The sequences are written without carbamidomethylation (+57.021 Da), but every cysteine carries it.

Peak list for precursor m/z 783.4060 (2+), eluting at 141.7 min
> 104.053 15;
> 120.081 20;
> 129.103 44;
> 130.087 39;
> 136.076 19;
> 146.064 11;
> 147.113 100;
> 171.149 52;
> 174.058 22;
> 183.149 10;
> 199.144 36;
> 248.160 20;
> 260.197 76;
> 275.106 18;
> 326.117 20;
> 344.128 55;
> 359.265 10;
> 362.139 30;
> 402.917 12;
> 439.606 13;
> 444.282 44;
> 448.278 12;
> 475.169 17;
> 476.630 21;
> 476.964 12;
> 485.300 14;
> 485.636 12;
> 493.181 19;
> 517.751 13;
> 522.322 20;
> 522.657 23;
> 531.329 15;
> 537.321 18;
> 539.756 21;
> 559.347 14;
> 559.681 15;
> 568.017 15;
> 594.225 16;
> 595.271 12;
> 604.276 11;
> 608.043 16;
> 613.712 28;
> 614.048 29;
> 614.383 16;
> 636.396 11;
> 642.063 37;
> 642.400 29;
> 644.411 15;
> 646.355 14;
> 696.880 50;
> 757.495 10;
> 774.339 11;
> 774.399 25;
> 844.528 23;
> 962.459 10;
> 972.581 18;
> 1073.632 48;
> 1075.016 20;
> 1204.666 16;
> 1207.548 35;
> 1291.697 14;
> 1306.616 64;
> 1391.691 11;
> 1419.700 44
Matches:
  (ac)-MTSMTQSLREVIK 99%
Modifications: acetylation on the N-terminus
Formula: C65H116N18O22S2
Explained intensity: 58%
Backbone bonds with an ion: 12 of 12
Observed mass: 1564.797 Da
Residues the ladder does not order: none
Matched peaks:
> 104.053 15 "imm. M";
> 120.081 20 "unknown";
> 129.103 44 "y1-18";
> 130.087 39 "y1-17";
> 136.076 19 "unknown";
> 146.064 11 "a1";
> 147.113 100 "y1";
> 171.149 52 "unknown";
> 174.058 22 "b1";
> 183.149 10 "unknown";
> 199.144 36 "unknown";
> 248.160 20 "unknown";
> 260.197 76 "y2";
> 275.106 18 "b2";
> 326.117 20 "unknown";
> 344.128 55 "b3-18";
> 359.265 10 "y3";
> 362.139 30 "b3";
> 402.917 12 "unknown";
> 439.606 13 "unknown";
> 444.282 44 "unknown";
> 448.278 12 "unknown";
> 475.169 17 "b4-18";
> 476.630 21 "unknown";
> 476.964 12 "unknown";
> 485.300 14 "unknown";
> 485.636 12 "unknown";
> 493.181 19 "b4";
> 517.751 13 "unknown";
> 522.322 20 "unknown";
> 522.657 23 "unknown";
> 531.329 15 "unknown";
> 537.321 18 "y9^2+";
> 539.756 21 "b9^2+";
> 559.347 14 "unknown";
> 559.681 15 "unknown";
> 568.017 15 "unknown";
> 594.225 16 "b5";
> 595.271 12 "b10-18^2+";
> 604.276 11 "b10^2+";
> 608.043 16 "unknown";
> 613.712 28 "unknown";
> 614.048 29 "unknown";
> 614.383 16 "unknown";
> 636.396 11 "unknown";
> 642.063 37 "unknown";
> 642.400 29 "unknown";
> 644.411 15 "y5";
> 646.355 14 "y11^2+";
> 696.880 50 "y12^2+";
> 757.495 10 "y6";
> 774.339 11 "unknown";
> 774.399 25 "p-18^2+";
> 844.528 23 "y7";
> 962.459 10 "unknown";
> 972.581 18 "y8";
> 1073.632 48 "y9";
> 1075.016 20 "unknown";
> 1204.666 16 "y10";
> 1207.548 35 "b10";
> 1291.697 14 "y11";
> 1306.616 64 "b11";
> 1391.691 11 "unknown";
> 1419.700 44 "b12"

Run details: The sample analysed here came from Homo sapiens. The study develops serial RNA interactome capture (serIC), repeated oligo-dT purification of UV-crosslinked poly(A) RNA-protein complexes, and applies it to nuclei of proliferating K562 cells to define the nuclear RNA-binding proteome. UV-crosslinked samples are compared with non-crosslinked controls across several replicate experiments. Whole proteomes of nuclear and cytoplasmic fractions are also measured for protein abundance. Sample conditions: strain: K562; material: cytoplasmic fraction; extract: total protein; method: nanoLC-MS/MS Q Exactive Plus, data-dependent. Protease: trypsin. MS2 fragmentation method: HCD.